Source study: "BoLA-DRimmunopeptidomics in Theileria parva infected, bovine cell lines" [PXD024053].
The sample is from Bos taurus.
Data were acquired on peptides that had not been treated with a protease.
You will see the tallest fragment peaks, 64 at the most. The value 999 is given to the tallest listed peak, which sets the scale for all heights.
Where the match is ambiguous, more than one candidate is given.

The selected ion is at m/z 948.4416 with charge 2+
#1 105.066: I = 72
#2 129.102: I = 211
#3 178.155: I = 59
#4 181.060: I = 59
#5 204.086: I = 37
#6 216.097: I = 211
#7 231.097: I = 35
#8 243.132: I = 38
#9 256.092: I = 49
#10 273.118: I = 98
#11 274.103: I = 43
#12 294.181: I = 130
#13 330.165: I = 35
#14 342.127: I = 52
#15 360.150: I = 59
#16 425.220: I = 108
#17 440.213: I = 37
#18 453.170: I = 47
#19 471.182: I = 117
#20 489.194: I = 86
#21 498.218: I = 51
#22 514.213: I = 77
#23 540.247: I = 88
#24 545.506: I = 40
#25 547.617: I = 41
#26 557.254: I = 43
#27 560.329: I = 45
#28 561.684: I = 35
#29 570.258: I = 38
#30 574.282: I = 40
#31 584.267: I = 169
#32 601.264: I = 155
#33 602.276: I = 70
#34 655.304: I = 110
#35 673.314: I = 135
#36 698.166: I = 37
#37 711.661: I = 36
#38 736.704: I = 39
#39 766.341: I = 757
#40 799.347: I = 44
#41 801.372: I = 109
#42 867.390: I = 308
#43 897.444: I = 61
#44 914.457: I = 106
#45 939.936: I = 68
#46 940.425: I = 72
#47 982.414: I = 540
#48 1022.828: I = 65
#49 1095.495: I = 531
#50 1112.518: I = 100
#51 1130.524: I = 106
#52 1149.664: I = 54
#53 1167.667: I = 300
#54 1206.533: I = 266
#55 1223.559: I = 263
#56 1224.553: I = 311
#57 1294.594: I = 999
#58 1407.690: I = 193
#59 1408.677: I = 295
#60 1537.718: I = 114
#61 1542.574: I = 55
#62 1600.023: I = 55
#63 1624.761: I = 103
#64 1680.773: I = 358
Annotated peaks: 1294.594 y11, 766.341 y6, 982.414 y8, 1095.495 y9, 1680.773 y15, 1224.553 y10+i, 867.390 y7, 1206.533 y10-NH3, 1223.559 y10, 216.097 b2, 1407.690 y12, 584.267 b6-H2O, 601.264 int(PEDMK), 673.314 b7, 294.181 y2, 471.182 b5-H2O, 655.304 b7-H2O, 801.372 b8, 425.220 y3, 914.457 b9, 1130.524 b11, 1112.518 b11-H2O, 273.118 b3, 540.247 y4, 489.194 b5, 602.276 b6, 360.150 b4, 342.127 int(PED), 256.092 b3-NH3, 274.103 int(GSE), 574.282 a6, 243.132 int(EL), 330.165 int(SEL)
Suggested sequence: SQGSELAQIDTPEDMKF (confidence 99%)
PTMs: none
Calculated mass: 1894.8619 Da
Mass error: +3.6 ppm
Explained intensity: 74%
Bond coverage: 13 of 16
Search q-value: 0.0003
Protein match: C-type lectin domain family 2 member A (LOC100847268, G3N0Y6)
Position in protein: 91-107
Residues the ladder does not order: S1-Q2, P12-E13, K16-F17